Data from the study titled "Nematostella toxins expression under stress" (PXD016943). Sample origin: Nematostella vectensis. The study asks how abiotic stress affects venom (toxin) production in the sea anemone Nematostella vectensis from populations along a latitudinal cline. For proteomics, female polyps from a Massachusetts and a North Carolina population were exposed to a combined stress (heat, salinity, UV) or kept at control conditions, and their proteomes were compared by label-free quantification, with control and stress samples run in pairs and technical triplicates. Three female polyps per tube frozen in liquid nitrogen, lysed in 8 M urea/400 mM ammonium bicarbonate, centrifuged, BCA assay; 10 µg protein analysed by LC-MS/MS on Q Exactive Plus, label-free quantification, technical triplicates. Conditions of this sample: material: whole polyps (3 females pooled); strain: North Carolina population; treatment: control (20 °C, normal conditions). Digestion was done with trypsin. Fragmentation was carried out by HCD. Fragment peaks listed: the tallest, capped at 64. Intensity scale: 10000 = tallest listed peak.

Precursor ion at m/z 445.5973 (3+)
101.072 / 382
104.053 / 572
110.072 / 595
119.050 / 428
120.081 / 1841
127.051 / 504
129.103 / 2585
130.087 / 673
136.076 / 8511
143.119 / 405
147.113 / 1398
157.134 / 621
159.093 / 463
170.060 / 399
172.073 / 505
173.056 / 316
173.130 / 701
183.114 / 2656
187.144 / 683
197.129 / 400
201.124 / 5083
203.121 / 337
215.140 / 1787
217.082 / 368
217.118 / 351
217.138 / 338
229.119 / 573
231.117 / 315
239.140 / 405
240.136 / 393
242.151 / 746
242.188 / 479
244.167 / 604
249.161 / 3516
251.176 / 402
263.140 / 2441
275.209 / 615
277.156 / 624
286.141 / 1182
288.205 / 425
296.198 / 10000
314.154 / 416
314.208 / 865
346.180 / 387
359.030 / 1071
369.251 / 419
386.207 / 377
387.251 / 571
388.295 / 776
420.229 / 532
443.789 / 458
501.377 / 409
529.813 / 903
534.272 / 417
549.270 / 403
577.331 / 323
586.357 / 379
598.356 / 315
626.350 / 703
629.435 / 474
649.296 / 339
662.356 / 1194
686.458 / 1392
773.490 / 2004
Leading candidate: YLGDLSGGAILKK
Confidence: confident, 99%
Modifications: none | Chemical formula: C61H103N15O18 | Precursor error: +7.1 ppm | Matched intensity: 38% | Cleavages seen: 10 of 12 | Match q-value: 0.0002 | Source protein: heme oxygenase (biliverdin-producing) (NEMVEDRAFT_v1g25425, A7SFB7) | Position in protein: 125-137 | Organism: Nematostella vectensis | Precursor neutral mass: 1333.770 Da
Assigned peaks:
101.072 / 382 ?
104.053 / 572 ?
110.072 / 595 ?
119.050 / 428 ?
120.081 / 1841 ?
127.051 / 504 ?
129.103 / 2585 y1-H2O
130.087 / 673 y1-NH3
136.076 / 8511 Y immonium
143.119 / 405 ?
147.113 / 1398 y1
157.134 / 621 ?
159.093 / 463 ?
170.060 / 399 ?
172.073 / 505 ?
173.056 / 316 ?
173.130 / 701 ?
183.114 / 2656 ?
187.144 / 683 ?
197.129 / 400 ?
201.124 / 5083 ?
203.121 / 337 ?
215.140 / 1787 ?
217.082 / 368 ?
217.118 / 351 ?
217.138 / 338 ?
229.119 / 573 ?
231.117 / 315 ?
239.140 / 405 ?
240.136 / 393 ?
242.151 / 746 internal GAI
242.188 / 479 ?
244.167 / 604 ?
249.161 / 3516 a2
251.176 / 402 ?
263.140 / 2441 ?
275.209 / 615 y2
277.156 / 624 b2
286.141 / 1182 internal LGD
288.205 / 425 ?
296.198 / 10000 ?
314.154 / 416 ?
314.208 / 865 ?
346.180 / 387 ?
359.030 / 1071 ?
369.251 / 419 ?
386.207 / 377 ?
387.251 / 571 y8^2+
388.295 / 776 y3
420.229 / 532 ?
443.789 / 458 y9^2+
501.377 / 409 y4
529.813 / 903 y11^2+
534.272 / 417 ?
549.270 / 403 ?
577.331 / 323 ?
586.357 / 379 y12^2+
598.356 / 315 ?
626.350 / 703 ?
629.435 / 474 y6
649.296 / 339 ?
662.356 / 1194 ?
686.458 / 1392 y7
773.490 / 2004 y8